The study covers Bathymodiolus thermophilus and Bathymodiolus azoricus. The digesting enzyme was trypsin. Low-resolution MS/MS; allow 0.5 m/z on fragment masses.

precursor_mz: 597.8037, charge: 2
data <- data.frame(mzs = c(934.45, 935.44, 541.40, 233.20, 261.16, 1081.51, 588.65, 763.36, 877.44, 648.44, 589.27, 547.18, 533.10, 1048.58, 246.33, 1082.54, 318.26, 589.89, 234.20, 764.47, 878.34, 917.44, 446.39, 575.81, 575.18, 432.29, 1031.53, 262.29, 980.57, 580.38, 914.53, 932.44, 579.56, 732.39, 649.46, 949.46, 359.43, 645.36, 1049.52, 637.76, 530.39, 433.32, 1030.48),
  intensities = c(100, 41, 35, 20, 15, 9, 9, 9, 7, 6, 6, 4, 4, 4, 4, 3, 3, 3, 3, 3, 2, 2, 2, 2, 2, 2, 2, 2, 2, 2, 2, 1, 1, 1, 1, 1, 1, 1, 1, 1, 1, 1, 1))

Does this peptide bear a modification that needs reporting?
The answer is no.

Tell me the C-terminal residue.
K (lysine).

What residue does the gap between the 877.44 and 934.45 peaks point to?
Taking the difference yields 57.01, in agreement with glycine (G), residue mass 57.02.

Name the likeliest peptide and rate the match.
IFGNDDSSIVK (confident)

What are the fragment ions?
934.45: y9, 935.44: y9 M+1, 541.40: y10 2+, 233.20: a2, 261.16: b2, 1081.51: y10, 588.65: p-H2O 2+, 763.36: y7, 877.44: y8, 648.44: y6, 547.18: b5, 1048.58: b10, 246.33: y2, 1082.54: y10 M+1, 318.26: b3, 764.47: y7 M+1, 878.34: y8 M+1, 917.44: y9-NH3, 446.39: y4, 432.29: b4, 649.46: y6 M+1, 949.46: b9, 1049.52: b10 M+1

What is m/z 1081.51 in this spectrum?
Peak m/z 1081.51 -> y10: the last 10 residues (FGNDDSSIVK), charge 1+.

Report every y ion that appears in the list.
y2, y4, y6, y7, y8, y9 and y10.

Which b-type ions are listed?
b2, b3, b4, b5, b9 and b10.